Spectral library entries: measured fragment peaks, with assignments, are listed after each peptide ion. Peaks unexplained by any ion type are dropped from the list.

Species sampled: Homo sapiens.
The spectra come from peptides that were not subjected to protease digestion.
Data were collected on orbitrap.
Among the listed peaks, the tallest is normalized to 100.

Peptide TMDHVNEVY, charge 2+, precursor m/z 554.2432
87.056	12 immonium N
102.056	6 immonium E
104.054	4 immonium M
110.072	16 immonium H
136.076	44 immonium Y
182.081	79 y1
205.101	5 a2
349.651	5 b6(2+)
485.182	6 b4
584.250	19 b5
698.291	16 b6
799.338	5 a7
810.316	4 b7-NH3
827.335	100 b7
926.397	6 b8
Match confidence: 99%

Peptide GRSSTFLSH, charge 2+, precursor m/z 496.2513
86.097	62 immonium L/I
110.072	38 immonium H
120.081	7 immonium F
156.077	95 y1
197.104	6 b2-NH3
225.098	21 y2-H2O
243.109	39 y2
489.242	5 b5
608.313	6 a6
636.311	27 b6
721.399	34 a7
749.396	30 b7
808.434	23 a8
818.418	19 b8-H2O
836.427	41 b8
991.491	100 prec
Match confidence: 99%

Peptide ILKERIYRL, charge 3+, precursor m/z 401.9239
84.081	1 immonium K-NH3
86.097	32 immonium L/I
132.102	1 y1
136.076	1 immonium Y
199.181	8 a2
227.176	1 b2
546.342	3 y4-H2O
720.450	2 y5
832.465	2 y6-NH3
849.493	5 y6
960.563	7 y7-NH3
977.589	88 y7
1073.647	6 y8-NH3
1090.673	100 y8
1203.757	7 prec
Match confidence: 99%

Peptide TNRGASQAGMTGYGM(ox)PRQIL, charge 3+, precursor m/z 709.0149
216.098	5 b2
422.207	5 b9(2+)
500.259	7 b5
626.400	87 y5
715.351	17 b7
766.456	25 y7-CH4SO
786.387	15 b8
830.456	81 y7
843.409	100 b9
940.934	12 b18(2+)
974.447	29 b10
986.542	38 y9-CH4SO
993.522	14 y8
1050.544	69 y9
1087.590	8 y10-CH4SO
1151.591	34 y10
Match confidence: 99%